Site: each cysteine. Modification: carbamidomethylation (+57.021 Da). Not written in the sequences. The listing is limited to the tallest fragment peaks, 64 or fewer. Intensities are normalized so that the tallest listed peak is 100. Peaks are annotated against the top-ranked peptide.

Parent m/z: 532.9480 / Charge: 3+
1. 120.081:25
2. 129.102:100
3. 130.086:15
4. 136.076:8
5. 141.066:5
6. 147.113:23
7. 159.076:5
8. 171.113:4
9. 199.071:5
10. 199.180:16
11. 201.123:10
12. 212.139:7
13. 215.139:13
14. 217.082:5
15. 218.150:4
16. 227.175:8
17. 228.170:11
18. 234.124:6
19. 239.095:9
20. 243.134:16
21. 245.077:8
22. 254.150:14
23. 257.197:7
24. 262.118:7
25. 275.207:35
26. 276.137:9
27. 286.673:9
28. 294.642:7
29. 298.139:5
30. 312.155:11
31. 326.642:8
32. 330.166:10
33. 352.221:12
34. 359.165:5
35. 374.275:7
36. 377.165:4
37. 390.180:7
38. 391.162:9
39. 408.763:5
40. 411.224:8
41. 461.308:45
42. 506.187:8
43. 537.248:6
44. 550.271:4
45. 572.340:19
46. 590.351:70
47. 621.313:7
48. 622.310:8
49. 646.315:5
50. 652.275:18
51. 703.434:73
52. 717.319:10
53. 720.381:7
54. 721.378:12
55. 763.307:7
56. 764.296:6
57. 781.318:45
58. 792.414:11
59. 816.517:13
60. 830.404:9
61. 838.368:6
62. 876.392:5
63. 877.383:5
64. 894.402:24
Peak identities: imm(F) (120.081), y1-H2O (129.102), y1-NH3 (130.086), y1 (147.113), int ES-H2O (199.071), int LL-CO (199.180), b2-CH4SO (212.139), int EL-CO (215.139), int ES (217.082), int LL (227.175), int VK (228.170), int NF-CO (234.124), int EL (243.134), int DE (245.077), y2-H2O (257.197), int NF (262.118), y2 (275.207), b2 (276.137), y5-H2O(2+) (286.673), int LES-H2O (312.155), b5(2+) (326.642), int LES (330.166), y6(2+) (352.221), y3 (374.275), b3 (390.180), b6(2+) (391.162), y7(2+) (408.763), y4 (461.308), int NFDE (506.187), b4 (537.248), y5-H2O (572.340), y5 (590.351), b5 (652.275), y6 (703.434), b6-CH4SO (717.319), b6-H2O (763.307), b6-NH3 (764.296), b6 (781.318), y7 (816.517), b7-CH4SO (830.404), b7-H2O (876.392), b7-NH3 (877.383), b7 (894.402)
Plausible peptides:
1. M[Oxidation]KNFDELLESVKK [0.99]
Elemental formula: C70H117N17O23S | Calculated monoisotopic mass: 1595.8229 Da | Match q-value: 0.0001 | Precursor neutral mass: 1595.822 Da

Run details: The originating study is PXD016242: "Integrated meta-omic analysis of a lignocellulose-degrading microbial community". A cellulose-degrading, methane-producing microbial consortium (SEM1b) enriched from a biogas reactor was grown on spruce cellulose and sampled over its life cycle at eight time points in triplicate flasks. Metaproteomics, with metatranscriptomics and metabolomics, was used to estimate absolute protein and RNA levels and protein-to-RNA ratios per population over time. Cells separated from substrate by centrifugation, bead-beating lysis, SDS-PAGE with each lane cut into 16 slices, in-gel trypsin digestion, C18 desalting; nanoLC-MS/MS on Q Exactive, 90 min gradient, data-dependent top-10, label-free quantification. Sample details: organism: SEM1b microbial consortium (Ruminiclostridium thermocellum, Coprothermobacter proteolyticus, Methanothermobacter thermautotrophicus and others); material: cells from culture; medium: spruce cellulose medium; time: 13 h. enzyme=trypsin. Data were collected with HCD fragmentation on Q Exactive.